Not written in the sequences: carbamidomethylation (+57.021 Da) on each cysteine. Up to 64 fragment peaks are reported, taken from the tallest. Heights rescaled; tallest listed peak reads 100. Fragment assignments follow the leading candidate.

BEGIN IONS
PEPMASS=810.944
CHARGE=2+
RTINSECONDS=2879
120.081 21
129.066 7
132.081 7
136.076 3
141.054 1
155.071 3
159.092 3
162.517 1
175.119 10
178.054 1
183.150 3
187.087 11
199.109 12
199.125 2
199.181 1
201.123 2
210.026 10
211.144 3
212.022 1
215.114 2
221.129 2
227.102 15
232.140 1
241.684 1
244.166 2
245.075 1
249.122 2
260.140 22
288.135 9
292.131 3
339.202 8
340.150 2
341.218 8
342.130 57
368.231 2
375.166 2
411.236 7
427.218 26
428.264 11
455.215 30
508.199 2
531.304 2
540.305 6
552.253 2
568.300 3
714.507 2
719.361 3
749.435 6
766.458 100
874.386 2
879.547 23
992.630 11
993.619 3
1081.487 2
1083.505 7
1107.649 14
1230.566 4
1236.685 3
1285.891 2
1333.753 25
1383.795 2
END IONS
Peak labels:
175.119 → y1
232.140 → y2
428.264 → y4
766.458 → y7
879.547 → y8
992.630 → y9
1107.649 → y10
1236.685 → y11
1333.753 → y12
288.135 → b2
215.114 → y2-17
411.236 → y4-17
749.435 → y7-17
260.140 → a2
183.150 → int IP-28
199.109 → int PE-28
211.144 → int IP
227.102 → int PE
245.075 → int ED
339.202 → int PLQ
342.130 → int PED
455.215 → int PEDI
568.300 → int PEDII
159.092 → imm. W
Best match: TWPEDIIPLQPVGR 0.99
Mods: none
Elemental formula: C75H117N19O21
Bonds covered: 9 of 13
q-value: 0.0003
Neutral mass: 1619.873 Da
Order not fixed by the main ion series: T1-W2, P8-Q10, P11-V12

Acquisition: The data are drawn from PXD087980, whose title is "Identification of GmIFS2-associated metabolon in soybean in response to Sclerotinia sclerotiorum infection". The biological material was derived from Glycine max. Stem protein extract; anti-GFP magnetic bead co-IP; on-bead trypsin digestion; HLB cleanup; Easy-nLC 1000 C18 nano-LC, 150 min gradient; Q Exactive top-10 DDA, m/z 300–2000. The sample: strain: Williams 82; material: stem; genotype: GmIFS2-YFP transgenic; treatment: Sclerotinia sclerotiorum infection; extract: anti-GFP co-immunoprecipitation. Enzyme: trypsin. Instrument | Q Exactive.